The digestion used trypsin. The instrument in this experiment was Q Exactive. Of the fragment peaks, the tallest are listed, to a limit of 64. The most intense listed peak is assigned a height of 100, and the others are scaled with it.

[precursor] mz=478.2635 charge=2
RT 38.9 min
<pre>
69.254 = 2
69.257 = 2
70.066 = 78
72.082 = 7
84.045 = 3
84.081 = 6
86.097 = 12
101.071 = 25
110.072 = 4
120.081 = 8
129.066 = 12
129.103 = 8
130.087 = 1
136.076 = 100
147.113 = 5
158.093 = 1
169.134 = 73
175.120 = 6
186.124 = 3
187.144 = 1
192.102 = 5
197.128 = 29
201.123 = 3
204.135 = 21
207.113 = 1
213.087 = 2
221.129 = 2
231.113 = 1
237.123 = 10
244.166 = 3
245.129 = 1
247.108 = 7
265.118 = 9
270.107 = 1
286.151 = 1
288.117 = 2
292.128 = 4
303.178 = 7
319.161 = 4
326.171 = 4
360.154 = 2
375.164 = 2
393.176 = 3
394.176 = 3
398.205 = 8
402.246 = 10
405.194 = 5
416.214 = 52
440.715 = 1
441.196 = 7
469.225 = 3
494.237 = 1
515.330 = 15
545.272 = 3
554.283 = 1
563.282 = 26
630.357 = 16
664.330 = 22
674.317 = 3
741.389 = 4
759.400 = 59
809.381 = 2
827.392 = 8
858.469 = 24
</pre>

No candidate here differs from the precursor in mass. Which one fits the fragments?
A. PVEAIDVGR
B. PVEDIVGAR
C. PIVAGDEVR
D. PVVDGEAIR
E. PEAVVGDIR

B. Matched b and y ions: 6 for A, 11 for B, 2 for C, 4 for D and 2 for E.

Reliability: 0.99
Peak assignments: 70.066 Imm-P | 72.082 Imm-V | 84.045 Imm-E-H2O | 86.097 Imm-L/I | 101.071 internal GA-CO | 129.066 internal GA | 158.093 y1-NH3+ | 169.134 a2+ | 175.120 y1+ | 197.128 b2+ | 286.151 y3-NH3+ | 303.178 y3+ | 326.171 b3+ | 402.246 y4+ | 441.196 b4+ | 515.330 y5+ | 554.283 b5+ | 630.357 y6+ | 741.389 y7-H2O+ | 759.400 y7+ | 858.469 y8+